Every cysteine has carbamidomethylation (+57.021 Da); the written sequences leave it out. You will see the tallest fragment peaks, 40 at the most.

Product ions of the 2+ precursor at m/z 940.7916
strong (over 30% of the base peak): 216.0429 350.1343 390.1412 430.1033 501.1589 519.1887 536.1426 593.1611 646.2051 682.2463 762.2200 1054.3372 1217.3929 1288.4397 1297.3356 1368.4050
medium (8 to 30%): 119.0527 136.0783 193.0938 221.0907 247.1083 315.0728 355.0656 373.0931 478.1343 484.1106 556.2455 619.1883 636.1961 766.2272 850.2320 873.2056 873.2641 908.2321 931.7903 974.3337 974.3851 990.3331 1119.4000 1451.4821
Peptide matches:
1. Y(+79.97)GEYAYYEY(+79.97)EY(+79.97)K (confidence 70%)
2. YGEY(+79.97)AYYEY(+79.97)EY(+79.97)K (confidence 25%)
Too few site-determining ions to place the modification firmly.
Precursor neutral mass: 1879.569 Da
Fragment annotation, taking the likeliest candidate:
imm(Y) 136.0783
a1 216.0429
internal GEY 350.1343
y2 390.1412
b3 430.1033
y3 519.1887
internal YEY(+79.97) 536.1426
b4 593.1611
y8-NH3++ 636.1961
b5-H2O 646.2051
y4 762.2200
y5-H2O 873.2641
parent-H2O++ 931.7903
b7 990.3331
y6 1054.3372
y7 1217.3929
y8 1288.4397
y9 1451.4821

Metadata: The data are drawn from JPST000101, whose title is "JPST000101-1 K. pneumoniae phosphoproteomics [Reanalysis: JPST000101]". The sample material stems from Klebsiella pneumoniae. The sample: extract: phosphopeptide enrichment. Protease used: trypsin. The spectra were recorded on TripleTOF 5600.